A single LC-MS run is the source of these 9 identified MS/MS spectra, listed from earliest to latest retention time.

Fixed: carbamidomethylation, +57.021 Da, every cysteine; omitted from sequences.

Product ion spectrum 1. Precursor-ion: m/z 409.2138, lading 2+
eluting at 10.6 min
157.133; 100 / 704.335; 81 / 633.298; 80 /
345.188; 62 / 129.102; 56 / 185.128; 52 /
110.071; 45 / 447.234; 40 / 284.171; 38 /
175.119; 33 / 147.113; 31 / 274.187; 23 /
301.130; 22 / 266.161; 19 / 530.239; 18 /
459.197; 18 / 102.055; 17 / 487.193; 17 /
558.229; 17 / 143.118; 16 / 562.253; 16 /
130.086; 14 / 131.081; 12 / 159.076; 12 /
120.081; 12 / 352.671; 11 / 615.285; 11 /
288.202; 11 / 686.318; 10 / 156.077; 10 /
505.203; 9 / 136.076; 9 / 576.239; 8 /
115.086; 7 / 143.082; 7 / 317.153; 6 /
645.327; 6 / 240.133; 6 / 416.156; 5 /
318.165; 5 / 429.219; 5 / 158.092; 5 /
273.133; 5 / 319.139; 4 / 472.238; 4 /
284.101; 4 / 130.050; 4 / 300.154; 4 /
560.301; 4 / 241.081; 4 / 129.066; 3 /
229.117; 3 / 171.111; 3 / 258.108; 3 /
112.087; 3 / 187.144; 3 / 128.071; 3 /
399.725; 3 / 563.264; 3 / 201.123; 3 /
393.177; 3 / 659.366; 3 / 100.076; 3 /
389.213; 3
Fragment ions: 147.113 = y1 +K | 284.171 = y2 +H | 447.234 = y3 +Y | 633.298 = y5 +AD | 317.153 = y5++ | 704.335 = y6 +A | 352.671 = y6++ | 185.128 = b2 +LA | 129.102 = y1-H2O | 130.086 = y1-NH3 | 266.161 = y2-H2O | 615.285 = y5-H2O | 686.318 = y6-H2O | 157.133 = a2 | 115.086 = int. AA-CO | 143.082 = int. AA | 258.108 = int. AAD | 273.133 = int. YH-CO | 301.130 = int. YH | 416.156 = int. DYH | 487.193 = int. ADYH | 110.071 = immonium H | 136.076 = immonium Y
Peptide call: LAADYHK
Certainty: high
Mods: none
Calculated monoisotopic mass: 816.4130 Da
Cleavages seen: 5 of 6
Residues whose order the peaks leave open: A3-D4

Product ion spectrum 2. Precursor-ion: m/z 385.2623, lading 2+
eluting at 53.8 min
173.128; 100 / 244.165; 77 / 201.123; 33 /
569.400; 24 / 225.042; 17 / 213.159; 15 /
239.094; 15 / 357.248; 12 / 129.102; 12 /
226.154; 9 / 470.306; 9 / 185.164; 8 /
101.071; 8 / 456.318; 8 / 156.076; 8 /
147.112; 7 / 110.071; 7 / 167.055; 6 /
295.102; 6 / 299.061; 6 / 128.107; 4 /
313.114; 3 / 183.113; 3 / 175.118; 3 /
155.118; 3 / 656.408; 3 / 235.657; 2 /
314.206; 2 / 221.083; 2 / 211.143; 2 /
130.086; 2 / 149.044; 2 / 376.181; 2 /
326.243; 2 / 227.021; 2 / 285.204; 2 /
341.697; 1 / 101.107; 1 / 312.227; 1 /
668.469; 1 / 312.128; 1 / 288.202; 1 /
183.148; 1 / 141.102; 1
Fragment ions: 147.112 = y1 +K | 244.165 = y2 +P | 357.248 = y3 +I | 456.318 = y4 +V | 569.400 = y5 +I | 285.204 = y5++ | 668.469 = y6 +V | 201.123 = b2 +TV | 314.206 = b3 +I | 129.102 = y1-H2O | 130.086 = y1-NH3 | 226.154 = y2-H2O | 183.113 = b2-H2O | 173.128 = a2 | 183.148 = int. IP-CO | 185.164 = int. VI-CO | 211.143 = int. IP | 213.159 = int. VI | 312.227 = int. VIV | 326.243 = int. IVI | 101.107 = immonium K
Peptide call: TVIVIPK
Certainty: high
Mods: none
Calculated monoisotopic mass: 768.5109 Da
Cleavages seen: 6 of 6
Residues whose order the peaks leave open: none

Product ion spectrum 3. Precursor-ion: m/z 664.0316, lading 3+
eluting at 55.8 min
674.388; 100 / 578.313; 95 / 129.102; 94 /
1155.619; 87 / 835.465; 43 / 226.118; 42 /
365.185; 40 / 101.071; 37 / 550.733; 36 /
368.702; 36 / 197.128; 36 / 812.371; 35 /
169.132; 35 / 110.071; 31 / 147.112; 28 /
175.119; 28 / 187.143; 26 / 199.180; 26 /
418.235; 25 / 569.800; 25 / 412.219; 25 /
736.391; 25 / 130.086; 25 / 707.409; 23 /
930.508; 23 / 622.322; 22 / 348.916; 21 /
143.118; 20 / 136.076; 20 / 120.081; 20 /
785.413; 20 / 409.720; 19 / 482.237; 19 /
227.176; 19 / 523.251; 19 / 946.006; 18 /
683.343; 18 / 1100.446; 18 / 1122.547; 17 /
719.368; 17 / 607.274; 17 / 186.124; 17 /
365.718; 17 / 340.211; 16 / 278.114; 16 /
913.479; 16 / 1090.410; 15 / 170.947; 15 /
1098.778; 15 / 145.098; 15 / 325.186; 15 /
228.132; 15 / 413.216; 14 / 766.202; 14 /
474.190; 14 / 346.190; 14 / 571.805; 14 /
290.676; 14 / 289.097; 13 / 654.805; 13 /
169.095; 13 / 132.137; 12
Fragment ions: 147.112 = y1 +K | 365.185 = y3 +SM | 674.388 = y6 +PLV | 930.508 = y8 +QQ | 1155.619 = y10 +PQ | 578.313 = y10++ | 946.006 = y17++ | 197.128 = b2 +VP | 707.409 = b7 | 835.465 = b8 +Q | 418.235 = b8++ | 129.102 = y1-H2O | 130.086 = y1-NH3 | 785.413 = y7-NH3 | 913.479 = y8-NH3 | 569.800 = y10-NH3++ | 409.720 = b8-NH3++ | 169.132 = a2 | 169.095 = int. PA | 226.118 = int. QP | 228.132 = int. VQ | 325.186 = int. PVQ | 412.219 = int. PAKD | 482.237 = int. QPQQ | 101.071 = immonium Q
Peptide call: VPAKDPVQPQQQPLVSMK
Certainty: fairly high
Mods: none
Calculated monoisotopic mass: 1989.0717 Da
Cleavages seen: 8 of 17
From protein: Uncharacterized protein (AXG93_163s1270, A0A176VCA7)
Organism: Marchantia polymorpha
Residues whose order the peaks leave open: A3-V7, P9-Q10, P13-V15, S16-M17

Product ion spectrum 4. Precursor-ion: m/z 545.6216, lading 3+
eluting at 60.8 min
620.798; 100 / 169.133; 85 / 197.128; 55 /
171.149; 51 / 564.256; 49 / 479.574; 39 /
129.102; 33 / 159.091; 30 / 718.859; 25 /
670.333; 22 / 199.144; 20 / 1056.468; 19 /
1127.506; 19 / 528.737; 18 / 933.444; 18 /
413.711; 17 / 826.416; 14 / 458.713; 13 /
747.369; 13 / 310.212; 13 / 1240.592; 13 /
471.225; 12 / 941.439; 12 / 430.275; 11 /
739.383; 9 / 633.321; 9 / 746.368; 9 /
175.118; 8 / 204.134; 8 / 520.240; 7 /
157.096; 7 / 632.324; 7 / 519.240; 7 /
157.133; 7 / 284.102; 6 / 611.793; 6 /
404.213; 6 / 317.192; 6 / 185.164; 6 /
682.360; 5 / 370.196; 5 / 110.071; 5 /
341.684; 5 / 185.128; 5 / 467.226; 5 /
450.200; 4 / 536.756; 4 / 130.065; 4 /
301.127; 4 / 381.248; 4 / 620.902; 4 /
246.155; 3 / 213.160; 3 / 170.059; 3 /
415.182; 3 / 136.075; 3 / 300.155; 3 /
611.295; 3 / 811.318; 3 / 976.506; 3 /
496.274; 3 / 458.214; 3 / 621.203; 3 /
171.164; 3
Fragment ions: 175.118 = y1 +R | 246.155 = y2 +A | 317.192 = y3 +A | 430.275 = y4 +L | 682.360 = y6 +HD | 341.684 = y6++ | 739.383 = y7 +G | 370.196 = y7++ | 826.416 = y8 +S | 413.711 = y8++ | 941.439 = y9 +D | 471.225 = y9++ | 1056.468 = y10 +D | 528.737 = y10++ | 1127.506 = y11 +A | 564.256 = y11++ | 1240.592 = y12 +L | 620.798 = y12++ | 670.333 = y13++ +V | 718.859 = y14++ +P | 479.574 = y14+++ | 199.144 = b2 +VV | 611.793 = y12-H2O++ | 171.149 = a2 | 157.133 = int. LA-CO | 169.133 = int. VP-CO | 185.128 = int. LA | 185.164 = int. VL-CO | 197.128 = int. VP | 213.160 = int. VL | 300.155 = int. LAD | 310.212 = int. PVL | 381.248 = int. PVLA | 415.182 = int. LADD | 496.274 = int. PVLAD | 110.071 = immonium H
Peptide call: VVPVLADDSGHDLAAR
Certainty: high
Mods: none
Calculated monoisotopic mass: 1633.8424 Da
Cleavages seen: 13 of 15
Residues whose order the peaks leave open: H11-D12
Probably mixed in: GVWNLDAEGK (2+), giving 157.096 = b2 | 204.134 = y2 | 404.213 = y4 | 519.240 = y5 | 632.324 = y6 | 746.368 = y7

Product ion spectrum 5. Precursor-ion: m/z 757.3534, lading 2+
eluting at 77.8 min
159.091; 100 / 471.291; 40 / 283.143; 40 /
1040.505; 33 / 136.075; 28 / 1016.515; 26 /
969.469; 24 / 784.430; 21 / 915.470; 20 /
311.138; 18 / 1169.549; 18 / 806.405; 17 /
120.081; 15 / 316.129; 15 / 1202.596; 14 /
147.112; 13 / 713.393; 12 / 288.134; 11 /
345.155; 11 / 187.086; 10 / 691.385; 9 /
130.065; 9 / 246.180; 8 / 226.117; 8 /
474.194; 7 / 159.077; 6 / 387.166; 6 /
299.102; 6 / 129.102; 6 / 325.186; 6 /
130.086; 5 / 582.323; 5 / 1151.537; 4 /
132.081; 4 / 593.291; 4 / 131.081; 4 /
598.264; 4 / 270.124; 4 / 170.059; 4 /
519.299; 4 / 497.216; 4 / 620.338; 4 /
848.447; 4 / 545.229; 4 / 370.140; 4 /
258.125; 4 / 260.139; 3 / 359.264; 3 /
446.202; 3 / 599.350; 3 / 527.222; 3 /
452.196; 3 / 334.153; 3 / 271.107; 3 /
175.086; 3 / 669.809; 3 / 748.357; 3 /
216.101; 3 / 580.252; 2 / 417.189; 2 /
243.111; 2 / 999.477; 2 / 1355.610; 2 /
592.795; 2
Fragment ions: 147.112 = y1 +K | 246.180 = y2 +V | 359.264 = y3 +L | 519.299 = y4 +C | 620.338 = y5 +T | 691.385 = y6 +A | 806.405 = y7 +D | 969.469 = y8 +Y | 1040.505 = y9 +A | 1169.549 = y10 +E | 159.077 = b2 +SA | 345.155 = b3 +W | 474.194 = b4 +E | 545.229 = b5 +A | 129.102 = y1-H2O | 130.086 = y1-NH3 | 1151.537 = y10-H2O | 669.809 = y11-NH3++ | 527.222 = b5-H2O | 131.081 = a2 | 446.202 = a4 | 258.125 = int. AW | 288.134 = int. WE-CO | 316.129 = int. WE | 387.166 = int. AWE | 136.075 = immonium Y | 159.091 = immonium W
Peptide call: SAWEAYDATCLVK
Certainty: high
Mods: only the fixed ones
Calculated monoisotopic mass: 1512.6919 Da
Cleavages seen: 11 of 12
Residues whose order the peaks leave open: S1-A2
Probably mixed in: YFWTMANQPQVK (2+), giving 311.138 = b2 | 471.291 = y4 | 497.216 = b3 | 598.264 = b4 | 599.350 = y5 | 713.393 = y6 | 784.430 = y7 | 915.470 = y8 | 1016.515 = y9 | 1202.596 = y10

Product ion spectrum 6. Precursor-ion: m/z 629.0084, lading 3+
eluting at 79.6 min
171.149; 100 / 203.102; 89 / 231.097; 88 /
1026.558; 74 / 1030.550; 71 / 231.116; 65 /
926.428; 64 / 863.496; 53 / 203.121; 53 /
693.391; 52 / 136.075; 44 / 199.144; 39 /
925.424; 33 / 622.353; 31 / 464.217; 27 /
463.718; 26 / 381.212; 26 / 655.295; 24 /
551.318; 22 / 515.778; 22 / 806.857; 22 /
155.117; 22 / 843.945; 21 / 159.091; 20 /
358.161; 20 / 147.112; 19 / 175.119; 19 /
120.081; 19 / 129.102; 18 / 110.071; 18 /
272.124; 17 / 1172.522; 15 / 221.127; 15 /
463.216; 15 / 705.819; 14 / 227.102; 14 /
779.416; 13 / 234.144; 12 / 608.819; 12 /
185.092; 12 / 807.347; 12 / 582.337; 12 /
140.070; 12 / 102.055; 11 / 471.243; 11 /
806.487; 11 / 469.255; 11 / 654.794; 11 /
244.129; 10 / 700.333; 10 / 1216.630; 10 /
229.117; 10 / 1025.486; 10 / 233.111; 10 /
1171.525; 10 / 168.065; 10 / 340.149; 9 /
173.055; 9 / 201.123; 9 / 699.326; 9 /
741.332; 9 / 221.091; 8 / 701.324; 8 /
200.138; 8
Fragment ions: 147.112 = y1 +K | 1030.550 = y9 | 515.778 = y9++ | 1216.630 = y10 +W | 608.819 = y10++ | 779.416 = y13++ +LDL | 199.144 = b2 +VV | 129.102 = y1-H2O | 171.149 = a2 | 340.149 = int. ELD-H2O | 358.161 = int. ELD | 471.243 = int. ELDL | 102.055 = immonium E | 159.091 = immonium W
Peptide call: VVELDLWPSKNDTQIK
Certainty: fairly high
Mods: none
Calculated monoisotopic mass: 1883.9993 Da
Cleavages seen: 5 of 15
Residues whose order the peaks leave open: L4-L6, P8-I15
Probably mixed in: TEYGLAAGIFSK (2+), giving 231.097 = b2 | 234.144 = y2 | 381.212 = y3 | 551.318 = y5 | 622.353 = y6 | 693.391 = y7 | 863.496 = y9 | 1026.558 = y10

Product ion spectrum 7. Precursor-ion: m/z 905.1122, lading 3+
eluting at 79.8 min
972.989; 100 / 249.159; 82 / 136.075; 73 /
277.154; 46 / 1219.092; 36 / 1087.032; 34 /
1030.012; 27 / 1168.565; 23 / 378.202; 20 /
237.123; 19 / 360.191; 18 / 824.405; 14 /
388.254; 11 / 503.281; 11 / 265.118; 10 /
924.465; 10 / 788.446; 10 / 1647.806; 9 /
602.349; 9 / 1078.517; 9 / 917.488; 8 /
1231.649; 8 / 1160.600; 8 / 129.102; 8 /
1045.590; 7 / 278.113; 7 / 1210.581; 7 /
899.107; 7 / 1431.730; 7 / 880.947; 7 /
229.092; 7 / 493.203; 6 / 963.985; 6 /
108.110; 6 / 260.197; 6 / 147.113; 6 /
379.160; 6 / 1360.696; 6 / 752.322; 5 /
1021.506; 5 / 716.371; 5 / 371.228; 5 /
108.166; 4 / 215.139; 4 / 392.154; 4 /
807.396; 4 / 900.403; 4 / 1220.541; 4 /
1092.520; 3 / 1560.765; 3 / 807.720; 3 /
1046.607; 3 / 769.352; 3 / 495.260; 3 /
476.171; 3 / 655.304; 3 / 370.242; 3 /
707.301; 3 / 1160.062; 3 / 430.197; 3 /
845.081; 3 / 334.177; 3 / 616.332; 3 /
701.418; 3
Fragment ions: 147.113 = y1 +K | 260.197 = y2 +L | 388.254 = y3 +Q | 503.281 = y4 +D | 602.349 = y5 +V | 701.418 = y6 +V | 788.446 = y7 +S | 917.488 = y8 +E | 1045.590 = y9 +K | 1231.649 = y11 +AD | 616.332 = y11++ | 1360.696 = y12 +E | 1431.730 = y13 +A | 716.371 = y13++ | 1560.765 = y14 +E | 1647.806 = y15 +S | 824.405 = y15++ | 880.947 = y16++ +L | 924.465 = y17++ +S | 972.989 = y18++ +P | 1030.012 = y19++ +N | 1087.032 = y20++ +N | 1168.565 = y21++ +Y | 1219.092 = y22++ +T | 277.154 = b2 +YL | 378.202 = b3 +T | 655.304 = b5 +YN | 769.352 = b6 +N | 129.102 = y1-H2O | 370.242 = y3-H2O | 371.228 = y3-NH3 | 963.985 = y18-H2O++ | 1021.506 = y19-NH3++ | 1078.517 = y20-NH3++ | 1210.581 = y22-NH3++ | 360.191 = b3-H2O | 752.322 = b6-NH3 | 249.159 = a2 | 899.107 = precursor-H2O+++ | 215.139 = int. LT | 229.092 = int. NN | 237.123 = int. TY-CO | 265.118 = int. TY | 278.113 = int. YN | 379.160 = int. TYN | 392.154 = int. YNN | 493.203 = int. TYNN | 136.075 = immonium Y
Peptide call: YLTYNNPSLSEAEADKESVVDQLK
Certainty: high
Mods: none
Calculated monoisotopic mass: 2712.3130 Da
Cleavages seen: 21 of 23
Residues whose order the peaks leave open: Y1-L2, A14-D15

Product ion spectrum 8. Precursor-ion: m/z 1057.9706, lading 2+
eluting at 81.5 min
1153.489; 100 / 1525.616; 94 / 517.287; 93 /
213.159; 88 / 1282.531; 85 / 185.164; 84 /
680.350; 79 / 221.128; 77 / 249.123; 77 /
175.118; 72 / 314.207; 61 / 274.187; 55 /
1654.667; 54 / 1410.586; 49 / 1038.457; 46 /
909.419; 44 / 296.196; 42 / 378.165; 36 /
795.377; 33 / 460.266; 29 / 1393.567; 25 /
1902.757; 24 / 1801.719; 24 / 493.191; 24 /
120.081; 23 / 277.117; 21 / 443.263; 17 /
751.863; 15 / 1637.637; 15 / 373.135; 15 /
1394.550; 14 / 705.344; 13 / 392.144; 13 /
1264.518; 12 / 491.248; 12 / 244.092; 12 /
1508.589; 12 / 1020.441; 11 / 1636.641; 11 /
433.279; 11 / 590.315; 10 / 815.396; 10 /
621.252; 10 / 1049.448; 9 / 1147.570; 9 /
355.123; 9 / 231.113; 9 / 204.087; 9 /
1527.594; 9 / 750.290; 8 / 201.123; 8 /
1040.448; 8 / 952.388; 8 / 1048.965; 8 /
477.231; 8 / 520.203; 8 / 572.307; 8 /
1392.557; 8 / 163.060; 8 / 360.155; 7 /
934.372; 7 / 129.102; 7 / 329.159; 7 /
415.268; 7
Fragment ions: 175.118 = y1 +R | 274.187 = y2 +V | 460.266 = y3 +W | 517.287 = y4 +G | 680.350 = y5 +Y | 795.377 = y6 +D | 909.419 = y7 +N | 1038.457 = y8 +E | 1153.489 = y9 +D | 1282.531 = y10 +E | 1410.586 = y11 +Q | 1525.616 = y12 +D | 1654.667 = y13 +E | 1801.719 = y14 +F | 1902.757 = y15 +T | 213.159 = b2 +LV | 314.207 = b3 +T | 590.315 = b5 +FE | 705.344 = b6 +D | 1020.441 = y8-H2O | 1264.518 = y10-H2O | 1393.567 = y11-NH3 | 1508.589 = y12-NH3 | 1636.641 = y13-H2O | 296.196 = b3-H2O | 443.263 = b4-H2O | 572.307 = b5-H2O | 815.396 = b7-H2O | 185.164 = a2 | 1048.965 = precursor-H2O++ | 1049.448 = precursor-NH3++ | 201.123 = int. VT | 221.128 = int. TF-CO | 231.113 = int. TF-H2O | 244.092 = int. DQ | 249.123 = int. TF | 277.117 = int. FE | 355.123 = int. EDQ-H2O | 360.155 = int. TFE-H2O | 373.135 = int. EDQ | 378.165 = int. TFE | 392.144 = int. FED | 477.231 = int. VTFE | 493.191 = int. TFED | 520.203 = int. FEDQ | 120.081 = immonium F | 1637.637 = y13-H2O 13C
Peptide call: LVTFEDQEDENDYGWVR
Certainty: high
Mods: none
Calculated monoisotopic mass: 2113.9229 Da
Cleavages seen: 15 of 16
From protein: V-type proton ATPase catalytic subunit A (AXG93_903s1220, A0A176W0V3)
Organism: Marchantia polymorpha
Residues whose order the peaks leave open: L1-V2

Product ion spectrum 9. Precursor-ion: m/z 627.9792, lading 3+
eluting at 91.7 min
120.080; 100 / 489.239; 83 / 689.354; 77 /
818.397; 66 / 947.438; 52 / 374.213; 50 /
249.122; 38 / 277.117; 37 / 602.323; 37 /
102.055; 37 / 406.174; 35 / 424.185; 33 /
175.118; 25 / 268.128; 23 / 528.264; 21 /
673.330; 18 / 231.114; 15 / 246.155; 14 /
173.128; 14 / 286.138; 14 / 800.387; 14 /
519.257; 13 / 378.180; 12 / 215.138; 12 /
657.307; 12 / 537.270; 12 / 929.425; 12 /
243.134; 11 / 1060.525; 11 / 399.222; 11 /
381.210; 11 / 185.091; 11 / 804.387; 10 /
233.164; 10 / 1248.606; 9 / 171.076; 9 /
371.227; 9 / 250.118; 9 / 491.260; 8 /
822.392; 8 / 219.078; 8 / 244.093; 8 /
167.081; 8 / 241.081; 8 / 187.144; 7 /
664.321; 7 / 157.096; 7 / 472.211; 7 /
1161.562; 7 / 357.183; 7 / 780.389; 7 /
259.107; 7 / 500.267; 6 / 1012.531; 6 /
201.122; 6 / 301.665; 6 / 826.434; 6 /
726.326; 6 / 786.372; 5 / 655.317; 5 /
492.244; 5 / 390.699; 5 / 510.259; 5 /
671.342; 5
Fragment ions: 175.118 = y1 +R | 246.155 = y2 +A | 374.213 = y3 +Q | 489.239 = y4 +D | 602.323 = y5 +I | 301.665 = y5++ | 689.354 = y6 +S | 818.397 = y7 +E | 947.438 = y8 +E | 1060.525 = y9 +L | 1161.562 = y10 +T | 1248.606 = y11 +S | 673.330 = y12++ +P | 277.117 = b2 +EF | 424.185 = b3 +F | 537.270 = b4 +L | 822.392 = b7 +PST | 357.183 = y3-NH3 | 472.211 = y4-NH3 | 671.342 = y6-H2O | 800.387 = y7-H2O | 929.425 = y8-H2O | 664.321 = y12-H2O++ | 259.107 = b2-H2O | 406.174 = b3-H2O | 519.257 = b4-H2O | 804.387 = b7-H2O | 102.055 = a1 | 249.122 = a2 | 157.096 = int. PS-CO | 167.081 = int. PS-H2O | 173.128 = int. SI-CO | 185.091 = int. PS | 187.144 = int. TL-CO | 201.122 = int. SI | 215.138 = int. TL | 243.134 = int. LE | 244.093 = int. DQ | 268.128 = int. PST-H2O | 286.138 = int. PST | 399.222 = int. LPST | 528.264 = int. PSTLE | 657.307 = int. PSTLEE | 120.080 = immonium F
Peptide call: EFFLPSTLEESIDQAR
Certainty: high
Mods: none
Calculated monoisotopic mass: 1880.9156 Da
Cleavages seen: 14 of 15
Residues whose order the peaks leave open: E1-F2

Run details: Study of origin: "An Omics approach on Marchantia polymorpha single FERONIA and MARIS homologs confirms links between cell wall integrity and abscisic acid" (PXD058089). Taxonomy: Marchantia polymorpha. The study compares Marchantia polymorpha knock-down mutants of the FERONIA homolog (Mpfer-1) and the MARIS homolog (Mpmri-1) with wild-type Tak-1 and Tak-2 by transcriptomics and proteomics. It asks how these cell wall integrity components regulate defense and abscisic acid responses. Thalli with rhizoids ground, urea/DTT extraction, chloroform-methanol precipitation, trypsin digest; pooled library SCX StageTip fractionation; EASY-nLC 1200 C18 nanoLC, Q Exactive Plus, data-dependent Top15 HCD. Sample details: run type: fraction series; material: thallus with rhizoids; pooled conditions: Tak-1, Tak-2, Mpfer-1, Mpmri-1; extract: strong cation exchange fractionation; fraction: SCX fraction 7. The protease here was trypsin. These are HCD spectra acquired on Q Exactive Plus.